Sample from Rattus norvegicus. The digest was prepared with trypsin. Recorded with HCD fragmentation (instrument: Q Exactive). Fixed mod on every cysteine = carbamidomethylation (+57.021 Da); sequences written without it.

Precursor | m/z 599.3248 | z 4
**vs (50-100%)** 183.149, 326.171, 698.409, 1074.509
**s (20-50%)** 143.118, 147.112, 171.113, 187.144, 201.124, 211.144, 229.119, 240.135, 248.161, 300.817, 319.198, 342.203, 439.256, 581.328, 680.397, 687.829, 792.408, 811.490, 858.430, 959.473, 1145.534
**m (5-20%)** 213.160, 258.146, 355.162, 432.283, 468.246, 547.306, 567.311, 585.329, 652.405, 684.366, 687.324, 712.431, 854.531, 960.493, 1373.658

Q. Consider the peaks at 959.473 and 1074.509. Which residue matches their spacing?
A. Here the gap is 115.036, a match for aspartate (D) with its residue mass of 115.027.

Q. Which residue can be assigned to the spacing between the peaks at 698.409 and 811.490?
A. Measured gap 113.081 versus residue mass 113.084: a match to leucine or isoleucine (L/I).

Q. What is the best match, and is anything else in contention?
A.
1) EKDILVLPLDLADTSSHDIATK (0.99)

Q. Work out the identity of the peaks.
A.
y1: 147.112
y2: 248.161
y3: 319.198
y4: 432.283
y5: 547.306
y6: 684.366
y8: 858.430
y9: 959.473
y10: 1074.509
y11: 1145.534
y13: 1373.658
y13++: 687.324
y15++: 792.408
b2: 258.146
b6: 698.409
b7: 811.490
b2-H2O: 240.135
b3-H2O: 355.162
b4-H2O: 468.246
b5-H2O: 581.328
b6-H2O: 680.397
internal LP-CO: 183.149
internal DI-CO: 201.124
internal LP: 211.144
internal LV: 213.160
internal DI: 229.119
internal PLD: 326.171
internal DIL: 342.203
internal LPLD: 439.256
y13++ isotope: 687.829

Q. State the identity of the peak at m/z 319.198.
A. It is y3 at m/z 319.198: the last 3 residues (ATK), charge 1+.

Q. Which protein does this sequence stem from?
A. Dehydrogenase/reductase (SDR family) member 7 (Dhrs7l1, Q6I7R1), residues 101 to 122 (shared; other genes: 1).